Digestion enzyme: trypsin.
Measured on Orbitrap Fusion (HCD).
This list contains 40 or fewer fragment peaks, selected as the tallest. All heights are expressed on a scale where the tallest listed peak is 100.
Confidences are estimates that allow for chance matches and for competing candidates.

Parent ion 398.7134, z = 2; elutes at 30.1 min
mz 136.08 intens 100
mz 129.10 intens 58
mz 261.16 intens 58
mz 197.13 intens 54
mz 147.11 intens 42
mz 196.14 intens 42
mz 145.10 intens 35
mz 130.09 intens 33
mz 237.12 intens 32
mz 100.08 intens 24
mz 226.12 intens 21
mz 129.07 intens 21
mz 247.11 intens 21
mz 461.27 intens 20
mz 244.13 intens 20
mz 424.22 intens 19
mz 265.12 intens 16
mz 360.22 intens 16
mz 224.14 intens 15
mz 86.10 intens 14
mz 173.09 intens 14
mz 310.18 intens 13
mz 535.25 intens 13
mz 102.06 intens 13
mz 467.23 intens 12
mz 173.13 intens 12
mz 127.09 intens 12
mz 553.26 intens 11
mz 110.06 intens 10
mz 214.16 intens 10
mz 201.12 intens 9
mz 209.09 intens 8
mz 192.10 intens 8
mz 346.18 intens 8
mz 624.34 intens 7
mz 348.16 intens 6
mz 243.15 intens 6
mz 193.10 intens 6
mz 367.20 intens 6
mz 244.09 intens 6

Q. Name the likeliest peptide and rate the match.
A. {"ATYTVNK": "almost certain, 99%"}

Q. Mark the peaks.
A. 147.11 y1, 261.16 y2, 360.22 y3, 461.27 y4, 624.34 y5, 173.09 b2, 129.10 y1-H2O, 130.09 y1-NH3, 243.15 y2-H2O, 244.13 y2-NH3, 145.10 a2, 173.13 int TV-CO, 201.12 int TV, 237.12 int TY-CO, 247.11 int TY-H2O, 265.12 int TY, 136.08 immonium Y

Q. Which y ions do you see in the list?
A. y1, y2, y3, y4 and y5.

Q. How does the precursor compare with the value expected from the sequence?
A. Error -0.5 ppm vs. calculated m/z 398.7136.

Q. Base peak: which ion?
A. mz=136.08; ion=immonium Y; description=the immonium ion of tyrosine

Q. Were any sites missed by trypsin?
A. Zero.